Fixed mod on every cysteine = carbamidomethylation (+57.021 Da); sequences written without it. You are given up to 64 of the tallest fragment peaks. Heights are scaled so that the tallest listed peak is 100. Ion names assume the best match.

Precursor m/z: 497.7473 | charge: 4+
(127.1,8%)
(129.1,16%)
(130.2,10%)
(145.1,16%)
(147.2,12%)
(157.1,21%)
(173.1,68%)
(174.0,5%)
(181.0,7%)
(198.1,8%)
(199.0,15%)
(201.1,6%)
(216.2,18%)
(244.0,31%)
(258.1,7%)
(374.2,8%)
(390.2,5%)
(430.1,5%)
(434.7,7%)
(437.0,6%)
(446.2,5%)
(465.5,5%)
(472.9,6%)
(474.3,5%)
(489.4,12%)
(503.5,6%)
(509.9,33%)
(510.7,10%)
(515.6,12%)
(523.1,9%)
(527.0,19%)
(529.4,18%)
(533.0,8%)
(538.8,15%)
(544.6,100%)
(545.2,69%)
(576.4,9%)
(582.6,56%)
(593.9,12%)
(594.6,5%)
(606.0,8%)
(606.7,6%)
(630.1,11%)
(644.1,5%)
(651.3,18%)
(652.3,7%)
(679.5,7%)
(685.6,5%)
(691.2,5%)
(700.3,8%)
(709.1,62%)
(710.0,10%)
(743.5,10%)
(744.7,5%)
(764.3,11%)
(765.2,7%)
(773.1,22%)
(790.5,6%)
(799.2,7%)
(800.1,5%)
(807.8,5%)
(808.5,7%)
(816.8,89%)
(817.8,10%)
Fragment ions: y1 +K (147.2) | y3 +VQ (374.2) | y9(2+) (529.4) | y10(2+) +E (593.9) | y11(2+) +D (651.3) | y12(2+) +D (709.1) | y14(2+) +SQ (816.8) | y14(3+) (544.6) | y15(3+) +I (582.6) | b2 +DG (173.1) | b3 +A (244.0) | b14(2+) (743.5) | y1-H2O (129.1) | y2-NH3 (258.1) | a2 (145.1) | a3 (216.2) | y13(2+) or y7 (773.1)
Matches:
- DGAISQDDEKRQAAEVQK	firm, 99%
PTMs: none | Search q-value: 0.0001 | Source protein: Ribosome-recycling factor (frr, A9W4H6) | Protein positions: 147-164 | Protein's organism: Methylorubrum extorquens | Precursor neutral mass: 1986.960 Da | Residues whose order the peaks leave open: D1-G2, S5-Q6, K10-A14, V16-Q17

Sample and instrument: Sample species: Methylorubrum extorquens PA1. Sample conditions: strain: PA1; material: bacterial cells; setting: in planta (Arabidopsis thaliana phyllosphere). Enzyme: trypsin. Peptides were fragmented with HCD and the spectra were recorded on Orbitrap Fusion. MS2 resolution: low (0.5 m/z tolerance).